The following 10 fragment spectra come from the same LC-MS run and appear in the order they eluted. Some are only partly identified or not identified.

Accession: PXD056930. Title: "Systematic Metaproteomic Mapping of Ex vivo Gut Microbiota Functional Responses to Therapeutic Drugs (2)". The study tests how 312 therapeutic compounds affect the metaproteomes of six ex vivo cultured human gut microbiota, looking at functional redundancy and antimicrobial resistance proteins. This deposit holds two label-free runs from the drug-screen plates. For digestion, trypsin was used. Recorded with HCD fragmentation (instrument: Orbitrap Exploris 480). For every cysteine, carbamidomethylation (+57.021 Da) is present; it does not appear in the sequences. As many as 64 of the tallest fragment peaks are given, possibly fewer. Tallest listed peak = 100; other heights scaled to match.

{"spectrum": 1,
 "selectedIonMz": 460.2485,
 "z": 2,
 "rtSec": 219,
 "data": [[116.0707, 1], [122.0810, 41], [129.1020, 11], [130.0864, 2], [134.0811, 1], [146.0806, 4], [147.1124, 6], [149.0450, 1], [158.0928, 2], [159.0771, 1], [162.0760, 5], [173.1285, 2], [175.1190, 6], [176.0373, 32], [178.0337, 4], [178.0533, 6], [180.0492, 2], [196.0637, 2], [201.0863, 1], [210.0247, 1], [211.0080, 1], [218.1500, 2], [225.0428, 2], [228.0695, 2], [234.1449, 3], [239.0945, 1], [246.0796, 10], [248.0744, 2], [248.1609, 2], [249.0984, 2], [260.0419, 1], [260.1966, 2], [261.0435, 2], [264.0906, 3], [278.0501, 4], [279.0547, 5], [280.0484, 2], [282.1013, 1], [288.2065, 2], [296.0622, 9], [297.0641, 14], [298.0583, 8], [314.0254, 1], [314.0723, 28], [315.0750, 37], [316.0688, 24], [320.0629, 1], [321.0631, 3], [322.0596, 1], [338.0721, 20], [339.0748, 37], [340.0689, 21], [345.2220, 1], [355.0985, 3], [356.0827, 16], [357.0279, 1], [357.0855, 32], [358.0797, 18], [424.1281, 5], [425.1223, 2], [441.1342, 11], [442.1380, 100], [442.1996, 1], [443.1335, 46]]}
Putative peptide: not identified

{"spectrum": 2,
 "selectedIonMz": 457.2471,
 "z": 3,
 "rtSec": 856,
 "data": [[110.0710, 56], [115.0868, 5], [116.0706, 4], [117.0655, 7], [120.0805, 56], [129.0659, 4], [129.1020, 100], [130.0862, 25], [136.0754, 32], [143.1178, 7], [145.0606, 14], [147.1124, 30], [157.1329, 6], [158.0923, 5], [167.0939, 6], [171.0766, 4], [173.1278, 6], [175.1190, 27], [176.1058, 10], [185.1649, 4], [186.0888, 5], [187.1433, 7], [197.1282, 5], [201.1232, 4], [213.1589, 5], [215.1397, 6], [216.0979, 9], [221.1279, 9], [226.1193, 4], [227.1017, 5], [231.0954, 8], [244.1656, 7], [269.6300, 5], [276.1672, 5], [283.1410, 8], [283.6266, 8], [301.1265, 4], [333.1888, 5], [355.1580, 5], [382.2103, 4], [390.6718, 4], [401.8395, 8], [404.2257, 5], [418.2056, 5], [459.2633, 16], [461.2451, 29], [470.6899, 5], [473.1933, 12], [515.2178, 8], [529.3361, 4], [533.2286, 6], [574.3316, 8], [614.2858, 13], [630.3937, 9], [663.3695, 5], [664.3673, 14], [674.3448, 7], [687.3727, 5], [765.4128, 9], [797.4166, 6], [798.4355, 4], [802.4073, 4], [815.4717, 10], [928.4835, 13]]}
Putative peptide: no peptide assigned

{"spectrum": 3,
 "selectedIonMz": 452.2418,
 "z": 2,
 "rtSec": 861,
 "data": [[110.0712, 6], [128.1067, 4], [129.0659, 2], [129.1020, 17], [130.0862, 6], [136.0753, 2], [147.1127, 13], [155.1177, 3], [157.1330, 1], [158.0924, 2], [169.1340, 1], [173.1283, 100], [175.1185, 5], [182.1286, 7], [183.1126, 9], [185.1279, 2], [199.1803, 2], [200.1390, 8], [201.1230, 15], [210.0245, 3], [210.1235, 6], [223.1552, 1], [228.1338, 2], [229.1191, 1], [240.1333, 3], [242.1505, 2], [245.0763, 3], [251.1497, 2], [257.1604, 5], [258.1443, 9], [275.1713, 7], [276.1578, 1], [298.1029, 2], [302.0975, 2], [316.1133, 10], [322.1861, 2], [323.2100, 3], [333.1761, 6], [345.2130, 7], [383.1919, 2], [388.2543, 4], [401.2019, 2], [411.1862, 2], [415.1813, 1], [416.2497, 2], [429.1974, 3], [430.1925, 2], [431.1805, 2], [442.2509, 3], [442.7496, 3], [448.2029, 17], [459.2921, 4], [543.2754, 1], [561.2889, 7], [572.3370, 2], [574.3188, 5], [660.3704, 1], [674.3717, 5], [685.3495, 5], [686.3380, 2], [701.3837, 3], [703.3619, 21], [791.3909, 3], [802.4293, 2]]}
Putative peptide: SLEGTAPTK
Chance of being right: 85%
Alternative assignments: none of these [15%]
Calculated monoisotopic mass: 902.4709 Da; Bond coverage: 5 of 8
Assigned peaks: 173.1283: a2 | 703.3619: y7 | 129.1020: y1-H2O | 201.1230: b2 | 147.1127: y1 | 183.1126: b2-H2O | 345.2130: y3 | 130.0862: y1-NH3 | 574.3188: y6 | 685.3495: y7-H2O | 686.3380: y7-NH3 | 416.2497: y4 | 401.2019: internal LEGT

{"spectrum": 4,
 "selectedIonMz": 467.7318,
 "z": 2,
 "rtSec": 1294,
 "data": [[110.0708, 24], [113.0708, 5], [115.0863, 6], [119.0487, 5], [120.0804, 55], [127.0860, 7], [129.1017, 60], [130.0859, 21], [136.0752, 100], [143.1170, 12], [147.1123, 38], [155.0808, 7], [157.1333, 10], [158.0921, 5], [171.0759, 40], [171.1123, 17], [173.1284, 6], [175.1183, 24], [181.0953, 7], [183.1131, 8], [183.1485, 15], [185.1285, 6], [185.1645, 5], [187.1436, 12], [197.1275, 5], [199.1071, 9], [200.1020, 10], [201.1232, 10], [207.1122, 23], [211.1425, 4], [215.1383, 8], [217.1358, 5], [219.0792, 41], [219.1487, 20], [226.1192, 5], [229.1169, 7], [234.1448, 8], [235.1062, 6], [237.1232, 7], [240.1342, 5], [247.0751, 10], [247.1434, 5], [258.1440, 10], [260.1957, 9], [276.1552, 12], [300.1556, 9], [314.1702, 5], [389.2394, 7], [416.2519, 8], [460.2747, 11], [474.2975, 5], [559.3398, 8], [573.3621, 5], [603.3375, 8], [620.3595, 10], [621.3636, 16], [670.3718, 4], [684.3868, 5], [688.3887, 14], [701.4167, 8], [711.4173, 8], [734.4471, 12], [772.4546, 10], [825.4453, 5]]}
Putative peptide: DMEVAIEK
Chance of being right: 95%
Calculated monoisotopic mass: 933.4477 Da; Bond coverage: 6 of 7
Assigned peaks: 129.1017: y1-H2O | 219.0792: a2 | 147.1123: y1 | 130.0859: y1-NH3 | 688.3887: y6 | 276.1552: y2 | 460.2747: y4 | 258.1440: y2-H2O | 247.0751: b2 | 300.1556: internal EVA | 559.3398: y5 | 389.2394: y3 | 314.1702: internal AIE | 670.3718: y6-H2O

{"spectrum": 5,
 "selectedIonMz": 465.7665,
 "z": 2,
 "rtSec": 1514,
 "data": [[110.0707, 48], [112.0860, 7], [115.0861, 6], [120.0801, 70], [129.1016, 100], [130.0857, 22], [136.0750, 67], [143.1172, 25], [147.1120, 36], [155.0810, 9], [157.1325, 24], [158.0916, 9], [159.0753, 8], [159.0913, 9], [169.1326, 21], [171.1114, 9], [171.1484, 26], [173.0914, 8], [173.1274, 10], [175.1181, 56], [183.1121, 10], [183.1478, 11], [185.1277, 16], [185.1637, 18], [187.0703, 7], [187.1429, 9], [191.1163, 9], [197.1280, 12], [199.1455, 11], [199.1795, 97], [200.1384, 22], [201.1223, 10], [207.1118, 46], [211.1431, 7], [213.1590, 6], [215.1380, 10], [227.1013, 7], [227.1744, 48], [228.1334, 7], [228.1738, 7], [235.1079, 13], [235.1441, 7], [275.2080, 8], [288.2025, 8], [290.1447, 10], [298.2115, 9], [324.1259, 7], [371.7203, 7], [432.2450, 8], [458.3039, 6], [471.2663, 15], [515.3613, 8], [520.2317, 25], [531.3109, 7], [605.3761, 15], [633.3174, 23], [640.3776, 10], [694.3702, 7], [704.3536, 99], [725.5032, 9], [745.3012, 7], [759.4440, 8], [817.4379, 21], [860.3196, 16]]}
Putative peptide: not identified

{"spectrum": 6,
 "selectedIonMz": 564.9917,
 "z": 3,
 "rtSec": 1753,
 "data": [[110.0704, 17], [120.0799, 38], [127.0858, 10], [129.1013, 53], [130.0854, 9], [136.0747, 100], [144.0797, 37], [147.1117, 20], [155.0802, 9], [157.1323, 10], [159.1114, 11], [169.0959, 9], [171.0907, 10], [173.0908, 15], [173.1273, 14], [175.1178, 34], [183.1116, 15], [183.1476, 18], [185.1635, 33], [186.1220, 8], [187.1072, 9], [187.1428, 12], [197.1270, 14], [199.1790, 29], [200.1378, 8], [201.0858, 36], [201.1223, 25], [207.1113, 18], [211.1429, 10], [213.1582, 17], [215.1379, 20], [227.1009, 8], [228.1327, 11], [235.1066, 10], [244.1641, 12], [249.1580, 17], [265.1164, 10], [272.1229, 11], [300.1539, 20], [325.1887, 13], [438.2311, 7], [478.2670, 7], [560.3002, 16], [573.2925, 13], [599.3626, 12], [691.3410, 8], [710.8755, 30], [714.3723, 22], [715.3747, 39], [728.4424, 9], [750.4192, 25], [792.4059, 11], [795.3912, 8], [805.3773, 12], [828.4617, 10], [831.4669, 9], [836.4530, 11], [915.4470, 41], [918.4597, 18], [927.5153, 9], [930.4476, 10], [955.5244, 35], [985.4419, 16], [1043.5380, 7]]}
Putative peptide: IIPLNVKPETGEINR
Chance of being right: 45%
Alternative assignments: none of these [55%]
Assigned peaks: 915.4470: y8 | 175.1178: y1 | 199.1790: a2 | 1043.5380: y9

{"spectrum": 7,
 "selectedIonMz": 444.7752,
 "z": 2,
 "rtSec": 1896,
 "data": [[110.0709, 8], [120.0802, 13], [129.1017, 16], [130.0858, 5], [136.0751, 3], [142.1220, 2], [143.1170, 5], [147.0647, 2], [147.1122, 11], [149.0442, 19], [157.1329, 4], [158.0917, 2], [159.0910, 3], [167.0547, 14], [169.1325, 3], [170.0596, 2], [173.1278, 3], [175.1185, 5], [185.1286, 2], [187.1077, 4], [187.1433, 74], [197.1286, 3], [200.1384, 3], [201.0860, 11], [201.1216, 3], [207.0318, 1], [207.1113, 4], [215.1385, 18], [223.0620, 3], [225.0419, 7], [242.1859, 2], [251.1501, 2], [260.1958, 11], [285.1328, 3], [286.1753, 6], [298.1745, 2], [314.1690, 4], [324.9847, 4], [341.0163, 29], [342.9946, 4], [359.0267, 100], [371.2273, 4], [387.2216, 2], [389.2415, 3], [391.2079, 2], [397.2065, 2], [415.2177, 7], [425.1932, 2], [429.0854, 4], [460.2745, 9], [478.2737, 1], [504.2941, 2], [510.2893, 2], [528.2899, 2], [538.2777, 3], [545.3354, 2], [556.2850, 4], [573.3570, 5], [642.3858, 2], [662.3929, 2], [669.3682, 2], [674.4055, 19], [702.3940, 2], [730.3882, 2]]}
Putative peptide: TILTAELK
Chance of being right: 80%
Alternative assignments: TITLAELK [5%]; none of these [15%]
These differ by one swap of neighbours.
Assigned peaks, assuming the first: 187.1433: a2 | 674.4055: y6 | 215.1385: b2 | 129.1017: y1-H2O | 147.1122: y1 | 260.1958: y2 | 460.2745: y4 | 415.2177: internal LTAE | 286.1753: internal LTA | 130.0858: y1-NH3 | 314.1690: internal AEL | 371.2273: y3-H2O | 197.1286: b2-H2O | 389.2415: y3 | 242.1859: y2-H2O

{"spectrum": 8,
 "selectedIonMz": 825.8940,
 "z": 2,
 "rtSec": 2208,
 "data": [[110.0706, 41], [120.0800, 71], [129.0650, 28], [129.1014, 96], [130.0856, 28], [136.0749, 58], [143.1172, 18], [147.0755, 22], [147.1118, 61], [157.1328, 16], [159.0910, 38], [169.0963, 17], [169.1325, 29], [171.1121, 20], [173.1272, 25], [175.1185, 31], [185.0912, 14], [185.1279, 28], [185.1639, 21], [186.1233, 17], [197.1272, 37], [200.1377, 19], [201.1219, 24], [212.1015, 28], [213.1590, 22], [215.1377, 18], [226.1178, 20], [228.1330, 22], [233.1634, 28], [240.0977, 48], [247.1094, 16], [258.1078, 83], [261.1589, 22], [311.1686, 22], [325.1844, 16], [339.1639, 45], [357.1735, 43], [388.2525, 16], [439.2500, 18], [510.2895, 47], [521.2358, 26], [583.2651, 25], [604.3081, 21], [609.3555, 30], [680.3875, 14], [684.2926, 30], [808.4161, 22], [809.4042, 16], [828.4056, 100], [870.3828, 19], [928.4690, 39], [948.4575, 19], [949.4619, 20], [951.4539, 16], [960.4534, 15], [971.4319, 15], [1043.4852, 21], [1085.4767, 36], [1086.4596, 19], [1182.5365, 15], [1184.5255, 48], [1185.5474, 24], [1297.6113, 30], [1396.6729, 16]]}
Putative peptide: EAGIVGMGGAGFPTCVK
Chance of being right: 30%
Alternative assignments: EAGVIGMGGAGFPTCVK [10%]; none of these [60%]
These differ by one swap of neighbours.
Assigned peaks, assuming the first: 129.1014: y1-H2O | 258.1078: b3 | 120.0800: immonium F | 147.1118: y1 | 240.0977: b3-H2O | 130.0856: y1-NH3 | 808.4161: y7 | 604.3081: y5

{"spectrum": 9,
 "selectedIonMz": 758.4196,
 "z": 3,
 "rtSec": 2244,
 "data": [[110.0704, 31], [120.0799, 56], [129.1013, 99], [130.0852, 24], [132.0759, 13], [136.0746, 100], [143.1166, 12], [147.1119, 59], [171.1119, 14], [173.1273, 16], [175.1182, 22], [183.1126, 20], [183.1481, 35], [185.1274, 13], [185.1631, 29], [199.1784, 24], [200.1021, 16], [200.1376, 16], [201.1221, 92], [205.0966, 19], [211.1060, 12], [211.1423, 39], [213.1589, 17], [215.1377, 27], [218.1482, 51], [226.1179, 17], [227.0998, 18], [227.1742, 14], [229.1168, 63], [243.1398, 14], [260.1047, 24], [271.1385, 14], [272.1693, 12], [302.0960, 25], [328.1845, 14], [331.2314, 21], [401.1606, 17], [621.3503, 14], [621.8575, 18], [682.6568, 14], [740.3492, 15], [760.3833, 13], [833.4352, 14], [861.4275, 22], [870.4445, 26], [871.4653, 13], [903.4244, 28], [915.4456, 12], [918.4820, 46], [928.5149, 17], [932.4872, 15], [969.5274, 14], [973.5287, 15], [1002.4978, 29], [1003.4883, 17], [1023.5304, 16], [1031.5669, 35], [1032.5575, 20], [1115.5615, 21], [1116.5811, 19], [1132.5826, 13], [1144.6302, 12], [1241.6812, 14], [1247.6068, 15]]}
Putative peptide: EVVYNKDTPDKNLAEIIIAK
Chance of being right: 85%
Alternative assignments: none of these [15%]
Calculated monoisotopic mass: 2272.2315 Da; Bond coverage: 5 of 19
Assigned peaks: 136.0746: immonium Y | 129.1013: y1-H2O | 201.1221: a2 | 229.1168: b2 | 147.1119: y1 | 218.1482: y2 | 130.0852: y1-NH3 | 331.2314: y3 | 200.1376: y2-H2O | 973.5287: y17^2+ | 328.1845: b3 | 211.1060: b2-H2O

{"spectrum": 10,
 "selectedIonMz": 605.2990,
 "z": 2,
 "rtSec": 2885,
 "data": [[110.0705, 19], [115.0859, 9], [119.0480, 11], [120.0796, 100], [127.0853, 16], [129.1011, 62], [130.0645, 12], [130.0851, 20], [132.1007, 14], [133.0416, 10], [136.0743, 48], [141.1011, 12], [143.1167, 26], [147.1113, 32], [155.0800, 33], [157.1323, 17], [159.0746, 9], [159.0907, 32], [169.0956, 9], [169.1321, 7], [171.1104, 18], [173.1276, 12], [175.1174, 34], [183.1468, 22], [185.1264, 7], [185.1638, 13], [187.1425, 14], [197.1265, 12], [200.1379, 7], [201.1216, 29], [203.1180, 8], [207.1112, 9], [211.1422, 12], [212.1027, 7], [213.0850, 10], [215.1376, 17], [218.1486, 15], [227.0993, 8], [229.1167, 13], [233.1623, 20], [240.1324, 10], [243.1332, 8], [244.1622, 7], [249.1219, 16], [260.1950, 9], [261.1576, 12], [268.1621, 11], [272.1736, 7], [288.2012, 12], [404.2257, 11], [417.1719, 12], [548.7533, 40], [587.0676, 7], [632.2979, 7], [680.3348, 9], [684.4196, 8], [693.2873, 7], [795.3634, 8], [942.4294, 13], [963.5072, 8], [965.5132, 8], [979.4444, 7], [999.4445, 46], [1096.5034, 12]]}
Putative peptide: LPGFDEFWAK
Chance of being right: 98%
Calculated monoisotopic mass: 1208.5866 Da; Bond coverage: 8 of 9
Assigned peaks: 120.0796: immonium F | 129.1011: y1-H2O | 999.4445: y8 | 548.7533: y9^2+ | 147.1113: y1 | 159.0907: immonium W | 201.1216: y2-NH3 | 183.1468: a2 | 130.0851: y1-NH3 | 218.1486: y2 | 942.4294: y7 | 1096.5034: y9 | 211.1422: b2 | 417.1719: internal PGFD | 404.2257: y3 | 268.1621: b3 | 680.3348: y5 | 795.3634: y6 | 200.1379: y2-H2O